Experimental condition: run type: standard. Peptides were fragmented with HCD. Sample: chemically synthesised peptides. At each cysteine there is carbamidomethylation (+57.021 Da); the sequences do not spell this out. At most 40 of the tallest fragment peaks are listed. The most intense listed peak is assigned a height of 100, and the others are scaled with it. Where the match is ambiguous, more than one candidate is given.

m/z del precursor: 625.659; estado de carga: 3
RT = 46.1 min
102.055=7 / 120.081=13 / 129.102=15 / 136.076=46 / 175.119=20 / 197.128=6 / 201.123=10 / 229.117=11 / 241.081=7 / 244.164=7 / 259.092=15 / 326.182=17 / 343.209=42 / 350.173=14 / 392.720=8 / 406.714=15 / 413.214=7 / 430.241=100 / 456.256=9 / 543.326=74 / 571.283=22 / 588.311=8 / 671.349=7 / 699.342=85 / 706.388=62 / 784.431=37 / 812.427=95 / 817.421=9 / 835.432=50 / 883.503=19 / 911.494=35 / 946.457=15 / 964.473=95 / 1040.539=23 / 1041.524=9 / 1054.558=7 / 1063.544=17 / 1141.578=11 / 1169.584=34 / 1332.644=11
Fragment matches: 175.119 (y1 +R) | 343.209 (y3 +PA) | 430.241 (y4 +S) | 543.326 (y5 +L) | 706.388 (y6 +Y) | 835.432 (y7 +E) | 964.473 (y8 +E) | 1063.544 (y9 +V) | 571.283 (b5) | 699.342 (b6 +Q) | 350.173 (b6(2+)) | 812.427 (b7 +L) | 406.714 (b7(2+)) | 911.494 (b8 +V) | 456.256 (b8(2+)) | 1040.539 (b9 +E) | 1169.584 (b10 +E) | 1332.644 (b11 +Y) | 326.182 (y3-NH3) | 413.214 (y4-NH3) | 817.421 (y7-H2O) | 946.457 (y8-H2O) | 671.349 (a6) | 784.431 (a7) | 883.503 (a8) | 1141.578 (a10) | 201.123 (internal LS) | 229.117 (internal VE) | 241.081 (internal EE-H2O) | 259.092 (internal EE) | 102.055 (imm(E)) | 136.076 (imm(Y))
Ranking:
1. DRLGEQLVEEYLSPAR (99%)
Mods: none; Elemental formula: C81H131N23O28; Matched intensity: 93%; Neutral mass: 1873.955 Da; Order taken from the database: D1-E5, P14-A15